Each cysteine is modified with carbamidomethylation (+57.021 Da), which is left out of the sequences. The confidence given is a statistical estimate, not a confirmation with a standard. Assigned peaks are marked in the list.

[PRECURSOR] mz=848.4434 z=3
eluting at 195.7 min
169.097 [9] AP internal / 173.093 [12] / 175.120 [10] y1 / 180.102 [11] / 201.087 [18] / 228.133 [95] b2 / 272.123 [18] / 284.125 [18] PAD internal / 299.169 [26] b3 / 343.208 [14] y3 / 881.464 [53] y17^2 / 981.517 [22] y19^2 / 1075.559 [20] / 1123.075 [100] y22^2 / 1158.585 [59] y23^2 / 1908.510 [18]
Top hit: VQAPADSLPALVAAVEQAGYQVPAR + a sodium ion in place of a proton (+21.982 Da) (site open)
Match probability: 0.40
Observed mass: 2542.308 Da

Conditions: Source species: Pseudomonas aeruginosa PAO1. Recorded for this sample: material: cells; medium: M9 minimal medium; time: 16 h (mid-log phase). Cleavage enzyme: trypsin. The spectra were recorded on Q Exactive.